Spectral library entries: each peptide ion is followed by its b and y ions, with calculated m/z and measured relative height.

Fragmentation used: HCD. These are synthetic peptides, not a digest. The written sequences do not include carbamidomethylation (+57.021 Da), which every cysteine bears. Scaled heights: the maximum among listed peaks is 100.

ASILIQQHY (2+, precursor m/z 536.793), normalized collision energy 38
• (159.08; 13) (b2)
• (182.08; 2) (y1)
• (272.16; 20) (b3)
• (319.14; 100) (y2)
• (385.24; 8) (b4)
• (447.20; 15) (y3)
• (575.26; 18) (y4)
• (688.34; 48) (y5)
• (801.43; 36) (y6)
• (914.51; 5) (y7)

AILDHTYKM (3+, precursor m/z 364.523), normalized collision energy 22
• (150.06; 8) (y1)
• (185.13; 10) (b2)
• (278.15; 2) (y2)
• (340.17; 11) (y5++)
• (397.68; 10) (y6++)
• (441.22; 1) (y3)
• (454.22; 100) (y7++)
• (510.76; 17) (y8++)
• (542.26; 3) (y4)
• (679.32; 4) (y5)
• (794.35; 5) (y6)

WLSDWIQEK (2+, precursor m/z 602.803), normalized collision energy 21
• (147.11; 4) (y1)
• (276.16; 4) (y2)
• (300.17; 38) (b2)
• (387.20; 5) (b3)
• (404.21; 8) (y3)
• (502.23; 3) (b4)
• (517.30; 8) (y4)
• (688.31; 1) (b5)
• (703.38; 7) (y5)
• (801.39; 2) (b6)
• (818.40; 7) (y6)
• (905.44; 100) (y7)
• (1018.52; 9) (y8)
• (1058.49; 2) (b8)